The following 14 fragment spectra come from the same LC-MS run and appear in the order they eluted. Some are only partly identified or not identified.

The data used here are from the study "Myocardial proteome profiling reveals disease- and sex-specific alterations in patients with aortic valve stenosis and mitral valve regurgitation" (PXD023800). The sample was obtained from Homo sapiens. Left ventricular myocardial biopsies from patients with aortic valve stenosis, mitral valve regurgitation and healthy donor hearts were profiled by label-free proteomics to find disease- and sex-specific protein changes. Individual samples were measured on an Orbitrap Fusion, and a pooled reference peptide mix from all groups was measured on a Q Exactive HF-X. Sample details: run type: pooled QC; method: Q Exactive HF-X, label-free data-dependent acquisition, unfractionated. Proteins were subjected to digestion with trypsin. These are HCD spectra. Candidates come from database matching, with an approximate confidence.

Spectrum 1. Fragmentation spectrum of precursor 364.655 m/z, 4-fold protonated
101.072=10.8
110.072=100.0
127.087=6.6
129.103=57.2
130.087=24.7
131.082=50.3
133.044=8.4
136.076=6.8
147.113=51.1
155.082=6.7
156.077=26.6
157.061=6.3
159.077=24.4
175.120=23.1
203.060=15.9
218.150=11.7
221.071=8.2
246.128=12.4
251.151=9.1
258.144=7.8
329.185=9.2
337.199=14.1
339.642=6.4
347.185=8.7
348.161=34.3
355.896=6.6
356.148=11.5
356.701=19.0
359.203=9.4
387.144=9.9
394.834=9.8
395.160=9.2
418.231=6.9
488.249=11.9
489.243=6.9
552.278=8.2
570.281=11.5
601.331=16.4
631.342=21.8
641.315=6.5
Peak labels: 156.077 -> y1; 387.144 -> y3; 339.642 -> y6++; 394.834 -> y10+++; 395.160 -> y7-H2O++; 133.044 -> a1; 246.128 -> a2; 110.072 -> H immonium
Best candidate: C[Carbamidomethyl]LHHTEGPHC[Carbamidomethyl]AH
Estimated probability: 35%

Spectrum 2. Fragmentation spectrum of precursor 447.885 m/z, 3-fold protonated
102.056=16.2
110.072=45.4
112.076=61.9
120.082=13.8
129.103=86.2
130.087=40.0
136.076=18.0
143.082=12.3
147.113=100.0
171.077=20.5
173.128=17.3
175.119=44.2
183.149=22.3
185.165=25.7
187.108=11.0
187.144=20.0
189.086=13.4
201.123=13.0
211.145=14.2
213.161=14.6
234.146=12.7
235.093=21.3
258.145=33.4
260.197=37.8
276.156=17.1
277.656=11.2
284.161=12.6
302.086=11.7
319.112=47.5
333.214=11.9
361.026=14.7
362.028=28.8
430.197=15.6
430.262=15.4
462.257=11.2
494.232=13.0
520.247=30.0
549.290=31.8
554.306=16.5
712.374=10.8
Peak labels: -
Best candidate: unknown

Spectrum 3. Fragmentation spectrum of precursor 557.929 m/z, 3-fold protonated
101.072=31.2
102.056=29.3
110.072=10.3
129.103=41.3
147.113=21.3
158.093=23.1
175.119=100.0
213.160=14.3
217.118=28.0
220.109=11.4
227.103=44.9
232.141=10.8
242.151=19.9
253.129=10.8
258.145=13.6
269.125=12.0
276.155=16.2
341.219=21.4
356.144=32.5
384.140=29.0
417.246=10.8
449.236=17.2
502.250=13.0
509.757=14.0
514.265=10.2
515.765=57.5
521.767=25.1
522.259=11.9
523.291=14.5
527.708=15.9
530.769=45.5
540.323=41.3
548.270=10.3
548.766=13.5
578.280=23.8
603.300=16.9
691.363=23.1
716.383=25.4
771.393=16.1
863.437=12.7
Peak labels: 147.113 -> y1; 449.236 -> y4; 578.280 -> y5; 691.363 -> y6; 129.103 -> y1-H2O; 258.145 -> y2-NH3; 101.072 -> Q immonium; 102.056 -> E immonium
Best candidate: KYEESQSELESSQK
Estimated probability: 90%

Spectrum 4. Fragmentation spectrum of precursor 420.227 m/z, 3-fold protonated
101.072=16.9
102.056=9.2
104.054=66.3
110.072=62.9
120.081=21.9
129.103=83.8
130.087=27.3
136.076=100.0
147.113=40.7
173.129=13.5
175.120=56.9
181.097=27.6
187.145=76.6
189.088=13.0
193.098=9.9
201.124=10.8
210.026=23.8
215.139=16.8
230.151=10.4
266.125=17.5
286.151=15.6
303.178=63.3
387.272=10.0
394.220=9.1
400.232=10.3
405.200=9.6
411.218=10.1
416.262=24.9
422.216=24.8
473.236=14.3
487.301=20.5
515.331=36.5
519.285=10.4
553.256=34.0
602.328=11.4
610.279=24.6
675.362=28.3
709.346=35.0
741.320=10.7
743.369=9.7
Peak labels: 147.113 -> y1; 743.369 -> y7; 473.236 -> y9++; 215.139 -> b2; 129.103 -> y1-H2O; 130.087 -> y1-NH3; 187.145 -> a2; 110.072 -> H immonium
Best candidate: TLVTTSHDASVK
Estimated probability: 90%

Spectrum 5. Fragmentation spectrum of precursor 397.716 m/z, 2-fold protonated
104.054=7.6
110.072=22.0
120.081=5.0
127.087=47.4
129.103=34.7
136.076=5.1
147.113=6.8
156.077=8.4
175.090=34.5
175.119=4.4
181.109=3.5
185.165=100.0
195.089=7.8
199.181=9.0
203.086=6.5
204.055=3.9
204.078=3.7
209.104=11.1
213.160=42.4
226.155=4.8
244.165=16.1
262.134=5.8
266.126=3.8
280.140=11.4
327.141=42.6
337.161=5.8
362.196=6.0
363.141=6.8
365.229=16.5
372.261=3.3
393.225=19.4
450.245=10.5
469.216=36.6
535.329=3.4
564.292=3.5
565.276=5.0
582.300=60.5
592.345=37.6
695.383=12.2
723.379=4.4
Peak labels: 147.113 -> y1; 244.165 -> y2; 372.261 -> y3; 535.329 -> y4; 592.345 -> y5; 723.379 -> y6; 362.196 -> y6++; 203.086 -> b2; 129.103 -> y1-H2O; 226.155 -> y2-H2O; 175.090 -> a2; 104.054 -> M immonium; 136.076 -> Y immonium
Best candidate: AMGYKPK
Estimated probability: 99%

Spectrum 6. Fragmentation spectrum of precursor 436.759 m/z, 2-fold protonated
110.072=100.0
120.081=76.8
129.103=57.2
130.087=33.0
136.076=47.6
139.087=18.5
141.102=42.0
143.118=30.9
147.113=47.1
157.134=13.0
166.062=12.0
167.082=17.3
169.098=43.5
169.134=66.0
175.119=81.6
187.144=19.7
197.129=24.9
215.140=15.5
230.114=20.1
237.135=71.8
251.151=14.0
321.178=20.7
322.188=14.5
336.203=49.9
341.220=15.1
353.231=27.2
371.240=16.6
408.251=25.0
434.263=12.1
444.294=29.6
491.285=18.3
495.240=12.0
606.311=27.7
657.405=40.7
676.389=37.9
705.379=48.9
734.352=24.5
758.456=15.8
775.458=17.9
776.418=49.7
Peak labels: 147.113 -> y1; 321.178 -> y3; 434.263 -> y4; 676.389 -> y6; 775.458 -> y7; 197.129 -> b2; 129.103 -> y1-H2O; 130.087 -> y1-NH3; 169.134 -> a2
Best candidate: PVEIISSK
Estimated probability: 99%

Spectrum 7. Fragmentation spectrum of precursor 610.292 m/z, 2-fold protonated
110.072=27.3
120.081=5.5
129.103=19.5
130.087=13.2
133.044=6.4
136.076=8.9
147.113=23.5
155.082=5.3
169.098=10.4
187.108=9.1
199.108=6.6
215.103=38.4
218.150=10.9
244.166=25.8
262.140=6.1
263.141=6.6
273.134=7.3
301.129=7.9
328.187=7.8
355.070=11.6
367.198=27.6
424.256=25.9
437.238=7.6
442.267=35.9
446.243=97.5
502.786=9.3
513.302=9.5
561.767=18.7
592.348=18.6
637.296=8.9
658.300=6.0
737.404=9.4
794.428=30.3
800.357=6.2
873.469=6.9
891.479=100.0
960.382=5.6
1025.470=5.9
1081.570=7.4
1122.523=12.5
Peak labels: 147.113 -> y1; 1025.470 -> y8; 1122.523 -> y9; 561.767 -> y9++; 637.296 -> b6; 800.357 -> b7; 960.382 -> b8; 129.103 -> y1-H2O; 130.087 -> y1-NH3; 133.044 -> C(cam) immonium; 136.076 -> Y immonium
Best candidate: PPDQAQYC[Carbamidomethyl]IK
Estimated probability: 90%

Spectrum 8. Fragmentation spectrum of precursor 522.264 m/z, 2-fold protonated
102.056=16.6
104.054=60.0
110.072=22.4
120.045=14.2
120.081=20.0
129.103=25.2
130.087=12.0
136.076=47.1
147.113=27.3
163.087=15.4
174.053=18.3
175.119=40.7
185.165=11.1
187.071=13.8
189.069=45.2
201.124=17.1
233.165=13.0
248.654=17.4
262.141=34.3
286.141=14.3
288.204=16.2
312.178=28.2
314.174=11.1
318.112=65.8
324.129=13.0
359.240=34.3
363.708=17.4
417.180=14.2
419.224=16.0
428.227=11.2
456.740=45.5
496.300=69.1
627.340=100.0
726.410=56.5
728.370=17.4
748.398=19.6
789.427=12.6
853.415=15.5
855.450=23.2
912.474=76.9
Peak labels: 175.119 -> y1; 288.204 -> y2; 359.240 -> y3; 496.300 -> y4; 248.654 -> y4++; 627.340 -> y5; 314.174 -> y5++; 726.410 -> y6; 363.708 -> y6++; 855.450 -> y7; 428.227 -> y7++; 912.474 -> y8; 456.740 -> y8++; 189.069 -> b2; 318.112 -> b3; 417.180 -> b4; 419.224 -> y7-H2O++; 187.071 -> internal-GE; 286.141 -> internal-GEV; 102.056 -> E immonium; 104.054 -> M immonium; 110.072 -> H immonium
Best candidate: MGEVMHALR
Estimated probability: 99%

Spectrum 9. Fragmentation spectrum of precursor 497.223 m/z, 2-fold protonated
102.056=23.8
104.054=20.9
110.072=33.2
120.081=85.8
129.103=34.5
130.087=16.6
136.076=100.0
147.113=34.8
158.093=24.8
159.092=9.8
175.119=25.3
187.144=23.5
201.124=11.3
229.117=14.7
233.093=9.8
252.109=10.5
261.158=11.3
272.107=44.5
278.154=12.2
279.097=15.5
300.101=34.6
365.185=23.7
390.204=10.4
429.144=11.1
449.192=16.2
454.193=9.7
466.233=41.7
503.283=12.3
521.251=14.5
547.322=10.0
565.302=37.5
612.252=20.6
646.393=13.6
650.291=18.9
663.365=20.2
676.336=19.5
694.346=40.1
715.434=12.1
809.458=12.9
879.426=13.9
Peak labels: 147.113 -> y1; 278.154 -> y2; 365.185 -> y3; 466.233 -> y4; 565.302 -> y5; 694.346 -> y6; 300.101 -> b3; 429.144 -> b4; 129.103 -> y1-H2O; 130.087 -> y1-NH3; 676.336 -> y6-H2O; 272.107 -> a3; 102.056 -> E immonium; 104.054 -> M immonium
Best candidate: C[Pyro-carbamidomethyl]GVEVTSMK
Estimated probability: 70%

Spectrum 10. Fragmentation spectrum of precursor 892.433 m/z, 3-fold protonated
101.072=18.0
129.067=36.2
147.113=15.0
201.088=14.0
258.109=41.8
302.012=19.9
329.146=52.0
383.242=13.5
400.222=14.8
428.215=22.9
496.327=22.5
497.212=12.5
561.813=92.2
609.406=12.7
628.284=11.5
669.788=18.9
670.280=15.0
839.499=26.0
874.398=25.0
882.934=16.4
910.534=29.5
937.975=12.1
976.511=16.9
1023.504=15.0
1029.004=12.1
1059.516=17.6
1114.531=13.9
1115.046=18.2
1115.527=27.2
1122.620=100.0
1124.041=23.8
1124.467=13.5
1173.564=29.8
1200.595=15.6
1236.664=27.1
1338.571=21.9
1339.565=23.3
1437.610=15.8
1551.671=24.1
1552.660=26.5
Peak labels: 147.113 -> y1; 383.242 -> y3; 496.327 -> y4; 609.406 -> y5; 839.499 -> y7; 910.534 -> y8; 1122.620 -> y10; 561.813 -> y10++; 1236.664 -> y11; 1023.504 -> y19++; 129.067 -> b2; 258.109 -> b3; 329.146 -> b4; 428.215 -> b5; 1338.571 -> b14; 669.788 -> b14++; 1437.610 -> b15; 1551.671 -> b16; 1114.531 -> y21-H2O++; 1115.046 -> y21-NH3++; 101.072 -> a2; 400.222 -> a5; 201.088 -> internal-AE; 1339.565 -> b14 13C
Best candidate: GAEAVEAGDHQSGEVNPDATEILHVK at M+2
Estimated probability: 50%
Could also be: GAEAVEAGDHQSGEVN[Deamidated]PDATEILHVK at M+1 - 30%; GAEAVEAGDHQ[Deamidated]SGEVNPDATEILHVK at M+1 - 15%
The extra dalton could be deamidation or an isotope peak.

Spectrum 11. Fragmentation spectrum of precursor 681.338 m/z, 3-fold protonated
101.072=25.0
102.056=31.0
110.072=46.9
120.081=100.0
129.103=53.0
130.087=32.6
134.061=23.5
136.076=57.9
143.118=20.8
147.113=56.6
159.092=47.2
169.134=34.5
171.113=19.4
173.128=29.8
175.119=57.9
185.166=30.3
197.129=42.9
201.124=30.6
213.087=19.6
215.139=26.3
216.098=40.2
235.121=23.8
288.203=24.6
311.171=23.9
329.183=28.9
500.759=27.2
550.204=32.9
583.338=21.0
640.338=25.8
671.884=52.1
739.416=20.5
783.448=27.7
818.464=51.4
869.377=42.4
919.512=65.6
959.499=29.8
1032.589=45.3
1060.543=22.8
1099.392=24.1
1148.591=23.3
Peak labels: 147.113 -> y1; 640.338 -> y5; 739.416 -> y6; 959.499 -> y8; 1060.543 -> y9; 235.121 -> b2; 869.377 -> b8; 129.103 -> y1-H2O; 130.087 -> y1-NH3; 101.072 -> Q immonium; 102.056 -> E immonium; 110.072 -> H immonium; 136.076 -> Y immonium
Best candidate: PHYDGGLEITGYVVEHQK
Estimated probability: 90%

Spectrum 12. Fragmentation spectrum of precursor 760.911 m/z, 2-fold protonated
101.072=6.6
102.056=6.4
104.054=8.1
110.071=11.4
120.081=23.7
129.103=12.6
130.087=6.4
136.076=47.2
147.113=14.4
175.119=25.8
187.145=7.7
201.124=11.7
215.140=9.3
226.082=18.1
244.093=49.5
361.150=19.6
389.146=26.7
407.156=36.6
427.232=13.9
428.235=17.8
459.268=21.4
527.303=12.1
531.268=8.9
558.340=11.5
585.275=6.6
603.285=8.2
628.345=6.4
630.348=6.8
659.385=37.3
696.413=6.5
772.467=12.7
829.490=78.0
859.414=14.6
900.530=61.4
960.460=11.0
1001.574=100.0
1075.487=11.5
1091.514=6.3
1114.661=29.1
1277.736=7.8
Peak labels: 175.119 -> y1; 459.268 -> y4; 558.340 -> y5; 659.385 -> y6; 772.467 -> y7; 829.490 -> y8; 900.530 -> y9; 1001.574 -> y10; 1114.661 -> y11; 244.093 -> b2; 407.156 -> b3; 226.082 -> b2-H2O; 389.146 -> b3-H2O; 603.285 -> b5-H2O; 102.056 -> a1; 187.145 -> internal-LT-CO; 201.124 -> internal-TV; 215.140 -> internal-LT; 101.072 -> Q immonium; 136.076 -> Y immonium
Best candidate: ENYLTAGLTVGQVR
Estimated probability: 99%

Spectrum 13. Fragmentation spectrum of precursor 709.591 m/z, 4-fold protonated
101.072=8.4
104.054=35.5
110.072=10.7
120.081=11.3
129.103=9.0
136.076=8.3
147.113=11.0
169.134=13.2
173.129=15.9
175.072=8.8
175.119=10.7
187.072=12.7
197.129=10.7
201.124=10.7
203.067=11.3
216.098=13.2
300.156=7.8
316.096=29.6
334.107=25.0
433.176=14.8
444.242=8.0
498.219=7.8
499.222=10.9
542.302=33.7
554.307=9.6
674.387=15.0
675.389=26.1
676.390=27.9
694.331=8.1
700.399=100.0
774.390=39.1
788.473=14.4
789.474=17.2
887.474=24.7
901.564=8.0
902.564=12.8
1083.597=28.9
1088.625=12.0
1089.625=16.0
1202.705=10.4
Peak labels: 175.119 -> y1; 554.307 -> y4; 774.390 -> y6; 887.474 -> y7; 444.242 -> y7++; 1083.597 -> y9; 542.302 -> y9++; 203.067 -> b2; 334.107 -> b3; 433.176 -> b4; 316.096 -> b3-H2O; 175.072 -> a2; 169.134 -> internal-PV-CO; 197.129 -> internal-PV; 101.072 -> Q immonium; 104.054 -> M immonium; 110.072 -> H immonium; 136.076 -> Y immonium
Best candidate: DSMVIQWHEPVNN[Deamidated]GGSPVIGYHLER
Estimated probability: 65%
Could also be: DSMVIQWHEPVN[Deamidated]NGGSPVIGYHLER - 15%; DSMVIQ[Deamidated]WHEPVNNGGSPVIGYHLER - 5%
The peaks do not settle the modification site.

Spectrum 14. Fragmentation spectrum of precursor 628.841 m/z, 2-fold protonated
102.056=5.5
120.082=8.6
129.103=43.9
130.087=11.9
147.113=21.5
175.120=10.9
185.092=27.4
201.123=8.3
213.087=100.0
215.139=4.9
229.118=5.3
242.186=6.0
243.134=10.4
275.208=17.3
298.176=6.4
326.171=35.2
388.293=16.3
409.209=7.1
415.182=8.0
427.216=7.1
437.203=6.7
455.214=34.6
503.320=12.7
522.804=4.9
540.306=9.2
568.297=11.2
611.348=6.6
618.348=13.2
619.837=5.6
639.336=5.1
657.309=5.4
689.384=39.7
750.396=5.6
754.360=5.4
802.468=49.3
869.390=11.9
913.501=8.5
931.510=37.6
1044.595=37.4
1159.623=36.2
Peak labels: 147.113 -> y1; 275.208 -> y2; 388.293 -> y3; 503.320 -> y4; 618.348 -> y5; 689.384 -> y6; 802.468 -> y7; 931.510 -> y8; 1044.595 -> y9; 522.804 -> y9++; 1159.623 -> y10; 213.087 -> b2; 326.171 -> b3; 455.214 -> b4; 568.297 -> b5; 639.336 -> b6; 754.360 -> b7; 869.390 -> b8; 129.103 -> y1-H2O; 130.087 -> y1-NH3; 913.501 -> y8-H2O; 437.203 -> b4-H2O; 185.092 -> a2; 298.176 -> a3; 427.216 -> a4; 540.306 -> a5; 619.837 -> parent-H2O++; 201.123 -> internal-DL-CO; 215.139 -> internal-LE-CO; 229.118 -> internal-DL; 242.186 -> internal-LK; 243.134 -> internal-LE; 415.182 -> internal-LADD; 102.056 -> E immonium
Best candidate: PDLELADDLKK
Estimated probability: 99%